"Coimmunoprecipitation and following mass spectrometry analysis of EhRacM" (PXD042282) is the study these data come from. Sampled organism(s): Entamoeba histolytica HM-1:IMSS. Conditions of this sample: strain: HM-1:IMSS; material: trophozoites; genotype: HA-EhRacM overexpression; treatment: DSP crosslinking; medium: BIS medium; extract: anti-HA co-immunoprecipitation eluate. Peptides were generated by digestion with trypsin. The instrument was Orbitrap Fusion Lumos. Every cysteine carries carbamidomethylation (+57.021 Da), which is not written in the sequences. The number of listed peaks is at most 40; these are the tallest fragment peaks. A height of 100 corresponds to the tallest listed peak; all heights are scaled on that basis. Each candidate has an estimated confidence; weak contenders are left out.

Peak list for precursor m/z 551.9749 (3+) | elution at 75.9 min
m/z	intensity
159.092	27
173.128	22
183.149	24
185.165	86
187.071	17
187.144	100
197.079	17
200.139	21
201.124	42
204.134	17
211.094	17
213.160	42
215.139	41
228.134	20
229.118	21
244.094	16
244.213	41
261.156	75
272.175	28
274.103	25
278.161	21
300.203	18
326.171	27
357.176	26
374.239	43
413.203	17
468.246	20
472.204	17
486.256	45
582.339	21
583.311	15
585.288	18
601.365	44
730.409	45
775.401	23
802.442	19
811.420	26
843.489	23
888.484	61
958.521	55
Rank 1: VIGESPIDLENIINK, very strong, 99%
PTMs: none
Formula: C73H124N18O25
Theoretical neutral mass: 1652.8985 Da
Share of listed intensity explained: 60%
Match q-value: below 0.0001
From protein: asparagine--tRNA ligase (EHI_126920, C4LWW8)
Residues: 113-127
Species: Entamoeba histolytica
Measured neutral mass: 1652.903 Da
Fragment annotation:
159.092	27	unassigned
173.128	22	unassigned
183.149	24	unassigned
185.165	86	a2
187.071	17	int GE
187.144	100	unassigned
197.079	17	unassigned
200.139	21	int NI-CO
201.124	42	int ID-CO
204.134	17	unassigned
211.094	17	unassigned
213.160	42	b2
215.139	41	unassigned
228.134	20	int NI
229.118	21	int ID
244.094	16	int EN
244.213	41	unassigned
261.156	75	y2
272.175	28	unassigned
274.103	25	int GES
278.161	21	unassigned
300.203	18	unassigned
326.171	27	int PID
357.176	26	int LEN
374.239	43	y3
413.203	17	int SPID
468.246	20	b5-H2O
472.204	17	int DLEN
486.256	45	b5
582.339	21	unassigned
583.311	15	b6
585.288	18	unassigned
601.365	44	y5
730.409	45	y6
775.401	23	unassigned
802.442	19	unassigned
811.420	26	b8
843.489	23	y7
888.484	61	unassigned
958.521	55	y8